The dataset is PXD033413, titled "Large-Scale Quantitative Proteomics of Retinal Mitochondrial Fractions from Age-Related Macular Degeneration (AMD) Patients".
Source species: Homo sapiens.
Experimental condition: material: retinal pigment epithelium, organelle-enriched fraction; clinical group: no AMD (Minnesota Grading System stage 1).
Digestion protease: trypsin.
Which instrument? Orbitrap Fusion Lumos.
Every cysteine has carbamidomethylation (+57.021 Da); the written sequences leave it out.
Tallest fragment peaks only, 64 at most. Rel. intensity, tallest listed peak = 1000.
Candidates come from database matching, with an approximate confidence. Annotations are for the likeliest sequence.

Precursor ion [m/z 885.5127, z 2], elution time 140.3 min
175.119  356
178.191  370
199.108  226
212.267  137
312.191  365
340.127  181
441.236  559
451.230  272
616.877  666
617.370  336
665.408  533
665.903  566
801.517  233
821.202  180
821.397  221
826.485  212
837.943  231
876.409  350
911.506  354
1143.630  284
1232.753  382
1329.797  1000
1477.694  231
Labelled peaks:
m/z 826.485: y8
m/z 1232.753: y12
m/z 616.877: y12++
m/z 1329.797: y13 +P
m/z 665.408: y13++
m/z 199.108: b2 +TP
m/z 312.191: b3 +L
m/z 441.236: b4 +E
Candidate sequences:
1. TPLEPPPIVVVVMGPPK, probability 0.90
Mods: none | Formula: C84H140N18O21S | Mass error: -3.0 ppm | Protein: Ribosome biogenesis protein BMS1 homolog (BMS1, Q14692) | Protein positions: 76-92 | Species: Homo sapiens | Measured neutral mass: 1769.011 Da